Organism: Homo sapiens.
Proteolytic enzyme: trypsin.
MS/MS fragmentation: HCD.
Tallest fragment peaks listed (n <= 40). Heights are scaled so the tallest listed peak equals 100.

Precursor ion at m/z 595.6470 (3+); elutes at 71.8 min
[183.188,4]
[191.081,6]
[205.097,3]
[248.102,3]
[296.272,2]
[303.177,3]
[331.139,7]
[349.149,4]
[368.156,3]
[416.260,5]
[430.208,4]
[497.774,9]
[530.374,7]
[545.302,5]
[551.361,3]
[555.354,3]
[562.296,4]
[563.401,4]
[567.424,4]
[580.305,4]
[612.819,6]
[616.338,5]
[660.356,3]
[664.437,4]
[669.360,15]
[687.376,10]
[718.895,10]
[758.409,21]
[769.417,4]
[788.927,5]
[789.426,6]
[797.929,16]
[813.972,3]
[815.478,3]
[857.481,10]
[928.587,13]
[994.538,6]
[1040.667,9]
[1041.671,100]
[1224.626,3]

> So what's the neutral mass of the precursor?
Evaluating 3 × (m/z − 1.00728) gives 1783.919 Da.

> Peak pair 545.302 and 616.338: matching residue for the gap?
A residue mass of 71.037, that of alanine (A), matches the observed gap of 71.036.

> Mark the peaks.
303.177 (y3 +GAR), 416.260 (y4 +L), 545.302 (y5 +E), 616.338 (y6 +A), 687.376 (y7 +A), 758.409 (y8 +A), 857.481 (y9 +V), 994.538 (y10 +H), 497.774 (y10 2+), 562.296 (y11 2+ +E), 1224.626 (y12 +T), 612.819 (y12 2+), 669.360 (y13 2+ +L), 718.895 (y14 2+ +V), 769.417 (y15 2+ +T), 797.929 (y16 2+ +G), 191.081 (b1 +[Carbamyl]-F), 248.102 (b2 +G), 349.149 (b3 +T), 660.356 (y13-H2O 2+), 788.927 (y16-H2O 2+), 331.139 (b3-H2O), 430.208 (b4-H2O), 368.156 (internal TEH), 789.426 (y16-H2O 2+ isotope)

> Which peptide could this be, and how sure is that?
[Carbamyl]-FGTVLTEHVAAAELGAR
Assignment confidence: near certain, 99%